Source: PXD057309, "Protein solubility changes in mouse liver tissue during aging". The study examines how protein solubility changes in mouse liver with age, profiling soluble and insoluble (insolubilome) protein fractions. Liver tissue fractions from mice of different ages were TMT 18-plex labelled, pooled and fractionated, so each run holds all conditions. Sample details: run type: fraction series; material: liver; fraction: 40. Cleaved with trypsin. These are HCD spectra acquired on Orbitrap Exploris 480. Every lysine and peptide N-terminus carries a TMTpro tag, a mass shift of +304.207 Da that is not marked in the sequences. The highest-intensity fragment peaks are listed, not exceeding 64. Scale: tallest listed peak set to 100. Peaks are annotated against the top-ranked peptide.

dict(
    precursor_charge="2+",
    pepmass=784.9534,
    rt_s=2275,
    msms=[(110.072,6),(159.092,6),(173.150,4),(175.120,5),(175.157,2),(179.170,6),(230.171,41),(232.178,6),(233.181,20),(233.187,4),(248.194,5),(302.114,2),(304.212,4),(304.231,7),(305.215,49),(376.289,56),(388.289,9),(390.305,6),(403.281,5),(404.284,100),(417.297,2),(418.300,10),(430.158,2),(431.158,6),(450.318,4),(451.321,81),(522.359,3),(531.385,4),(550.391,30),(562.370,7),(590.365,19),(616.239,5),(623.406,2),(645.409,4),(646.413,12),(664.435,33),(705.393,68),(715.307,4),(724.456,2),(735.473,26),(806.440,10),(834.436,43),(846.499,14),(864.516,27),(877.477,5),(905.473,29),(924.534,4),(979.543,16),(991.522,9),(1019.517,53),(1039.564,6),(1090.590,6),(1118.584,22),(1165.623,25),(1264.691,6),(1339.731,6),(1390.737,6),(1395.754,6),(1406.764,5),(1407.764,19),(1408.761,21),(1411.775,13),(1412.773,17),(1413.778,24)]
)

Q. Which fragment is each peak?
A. imm(W) 159.092, int WD 302.114, cleaved tag 305.215, a1 376.289, b1 404.284, int DEAN 430.158, int WDE 431.158, y1 451.321, y2 550.391, a2 562.370, b2 590.365, y3 664.435, b3 705.393, y4 735.473, a4 806.440, b4 834.436, y5-H2O 846.499, y5 864.516, a5 877.477, b5 905.473, y6 979.543, a6 991.522, b6 1019.517, a7 1090.590, b7 1118.584, y7 1165.623

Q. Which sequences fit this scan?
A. VWDEANVK - 99%
Apparently also in the isolation window: LIDAETTAK (2+), giving y2 522.359, b2 531.385, y3 623.406, b3 646.413, y4 724.456, y6 924.534, y7 1039.564